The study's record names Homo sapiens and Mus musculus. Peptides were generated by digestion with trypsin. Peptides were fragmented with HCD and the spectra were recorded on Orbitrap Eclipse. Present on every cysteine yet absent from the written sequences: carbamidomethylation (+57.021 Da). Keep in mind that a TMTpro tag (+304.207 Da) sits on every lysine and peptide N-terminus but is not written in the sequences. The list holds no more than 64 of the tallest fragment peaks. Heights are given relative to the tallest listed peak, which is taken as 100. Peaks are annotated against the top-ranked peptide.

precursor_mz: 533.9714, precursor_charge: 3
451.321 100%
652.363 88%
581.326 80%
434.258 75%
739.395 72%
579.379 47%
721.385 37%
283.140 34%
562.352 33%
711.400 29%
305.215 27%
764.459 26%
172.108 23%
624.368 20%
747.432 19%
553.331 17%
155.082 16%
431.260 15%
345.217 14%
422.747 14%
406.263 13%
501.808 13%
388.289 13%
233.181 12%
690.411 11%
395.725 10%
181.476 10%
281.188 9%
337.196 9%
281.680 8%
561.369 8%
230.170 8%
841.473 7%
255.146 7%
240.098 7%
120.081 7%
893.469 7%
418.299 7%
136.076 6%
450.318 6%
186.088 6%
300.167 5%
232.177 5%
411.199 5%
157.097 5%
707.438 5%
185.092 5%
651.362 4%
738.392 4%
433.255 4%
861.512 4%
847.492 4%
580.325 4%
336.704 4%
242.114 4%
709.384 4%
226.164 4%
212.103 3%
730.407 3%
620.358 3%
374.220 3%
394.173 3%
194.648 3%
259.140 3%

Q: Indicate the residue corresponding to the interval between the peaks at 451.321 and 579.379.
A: Gap: 128.058 | Match: glutamine (Q) | Residue mass: 128.059

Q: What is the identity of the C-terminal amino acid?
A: K, lysine.

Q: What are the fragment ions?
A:
m/z 451.321: y1
m/z 226.164: y1^2+
m/z 579.379: y2
m/z 707.438: y3
m/z 764.459: y4
m/z 861.512: y5
m/z 431.260: y5^2+
m/z 434.258: b1
m/z 581.326: b2
m/z 652.363: b3
m/z 739.395: b4
m/z 893.469: b6
m/z 561.369: y2-H2O
m/z 562.352: y2-NH3
m/z 281.680: y2-NH3^2+
m/z 690.411: y3-NH3
m/z 747.432: y4-NH3
m/z 374.220: y4-NH3^2+
m/z 422.747: y5-NH3^2+
m/z 721.385: b4-H2O
m/z 406.263: a1
m/z 553.331: a2
m/z 624.368: a3
m/z 711.400: a4
m/z 155.082: int. PG
m/z 157.097: int. SP-CO
m/z 185.092: int. SP
m/z 186.088: int. GQ
m/z 242.114: int. SPG
m/z 283.140: int. PGQ
m/z 411.199: int. PGQQ
m/z 120.081: immonium F
m/z 305.215: tag ion

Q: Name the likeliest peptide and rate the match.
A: {"EFASPGQQK": "confident, 99%"}

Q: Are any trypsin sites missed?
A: No, none.

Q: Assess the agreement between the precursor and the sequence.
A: theoretical_mz=533.9711; error=+0.6 ppm.